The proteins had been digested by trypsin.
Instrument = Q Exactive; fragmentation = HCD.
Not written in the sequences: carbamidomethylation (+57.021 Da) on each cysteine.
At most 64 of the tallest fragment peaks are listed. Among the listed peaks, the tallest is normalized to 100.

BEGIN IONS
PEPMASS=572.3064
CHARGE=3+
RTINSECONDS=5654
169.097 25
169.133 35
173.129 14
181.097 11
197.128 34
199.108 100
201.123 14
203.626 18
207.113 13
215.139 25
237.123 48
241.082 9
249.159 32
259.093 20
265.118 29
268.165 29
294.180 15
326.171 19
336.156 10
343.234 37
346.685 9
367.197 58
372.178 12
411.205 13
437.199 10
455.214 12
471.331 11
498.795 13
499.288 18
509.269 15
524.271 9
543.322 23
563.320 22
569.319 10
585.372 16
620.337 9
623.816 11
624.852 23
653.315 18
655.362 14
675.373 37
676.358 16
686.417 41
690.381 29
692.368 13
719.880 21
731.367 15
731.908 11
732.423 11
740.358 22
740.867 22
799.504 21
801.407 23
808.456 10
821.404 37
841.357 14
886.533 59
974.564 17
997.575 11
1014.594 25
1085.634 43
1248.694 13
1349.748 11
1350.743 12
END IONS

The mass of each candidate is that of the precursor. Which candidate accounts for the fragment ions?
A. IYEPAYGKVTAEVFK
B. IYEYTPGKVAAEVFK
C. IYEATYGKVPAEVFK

Answer: C, IYEATYGKVPAEVFK. Matched b and y ions stand at 5 for A, 5 for B and 8 for C.

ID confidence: 99%
Assignments: 197.13 = y3++, 249.16 = a2, 294.18 = y2, 569.32 = y10++, 653.32 = b12-NH3++, 655.36 = y12++, 690.38 = y6, 719.88 = y13++, 801.41 = y14++, 974.56 = y9